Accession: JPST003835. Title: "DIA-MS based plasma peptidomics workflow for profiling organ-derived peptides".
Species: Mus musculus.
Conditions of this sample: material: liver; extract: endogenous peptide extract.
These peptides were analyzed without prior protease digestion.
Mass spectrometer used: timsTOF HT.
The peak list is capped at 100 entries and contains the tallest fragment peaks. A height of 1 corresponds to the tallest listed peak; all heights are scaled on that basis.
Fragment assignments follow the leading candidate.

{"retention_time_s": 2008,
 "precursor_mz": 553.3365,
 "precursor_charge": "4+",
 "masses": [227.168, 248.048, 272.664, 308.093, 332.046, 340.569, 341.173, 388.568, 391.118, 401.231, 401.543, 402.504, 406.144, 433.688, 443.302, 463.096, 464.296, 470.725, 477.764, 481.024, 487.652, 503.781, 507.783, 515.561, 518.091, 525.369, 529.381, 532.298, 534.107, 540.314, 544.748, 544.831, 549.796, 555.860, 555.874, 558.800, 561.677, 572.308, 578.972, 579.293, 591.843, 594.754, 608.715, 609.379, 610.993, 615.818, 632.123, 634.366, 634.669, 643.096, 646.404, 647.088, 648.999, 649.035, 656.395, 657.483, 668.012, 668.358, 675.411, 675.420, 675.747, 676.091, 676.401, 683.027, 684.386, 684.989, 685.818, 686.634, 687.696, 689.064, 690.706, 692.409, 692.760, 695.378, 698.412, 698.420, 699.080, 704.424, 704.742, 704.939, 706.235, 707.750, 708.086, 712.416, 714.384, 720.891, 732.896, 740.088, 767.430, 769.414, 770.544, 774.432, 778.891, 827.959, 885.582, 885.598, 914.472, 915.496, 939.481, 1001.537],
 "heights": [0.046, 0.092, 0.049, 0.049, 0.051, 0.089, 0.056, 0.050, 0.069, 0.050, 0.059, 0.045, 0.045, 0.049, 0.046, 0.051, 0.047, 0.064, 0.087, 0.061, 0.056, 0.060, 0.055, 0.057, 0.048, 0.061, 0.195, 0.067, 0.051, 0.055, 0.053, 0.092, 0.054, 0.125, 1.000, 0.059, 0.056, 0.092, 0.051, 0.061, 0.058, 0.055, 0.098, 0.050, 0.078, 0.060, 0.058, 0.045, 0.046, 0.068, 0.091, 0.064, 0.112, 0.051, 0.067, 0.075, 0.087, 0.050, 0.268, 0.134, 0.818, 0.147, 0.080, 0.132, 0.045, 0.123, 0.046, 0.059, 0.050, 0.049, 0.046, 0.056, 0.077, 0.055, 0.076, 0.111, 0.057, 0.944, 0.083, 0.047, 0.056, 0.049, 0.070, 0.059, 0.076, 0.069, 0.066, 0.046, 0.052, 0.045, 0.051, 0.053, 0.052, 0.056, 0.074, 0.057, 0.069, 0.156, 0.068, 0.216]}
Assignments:
555.874,y9²⁺
704.424,y18³⁺
675.411,y17³⁺
529.381,y4
608.715,y15³⁺
646.404,y16³⁺
657.483,y5
885.582,y7
720.891,b13²⁺
767.430,b7-H2O
704.939,y12-NH3²⁺
443.302,y7²⁺
Top candidate: VSSLIERISDPKDLKKLLR
Assignment confidence: almost certain, 99%
Alternative assignments: none in contention
Mods: none
Intensity explained: 31%
Bond coverage: 9 of 18
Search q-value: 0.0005
Protein's organism: Mus musculus
Order not shown by the fragments: I5-D10, P11-K12, K16-R19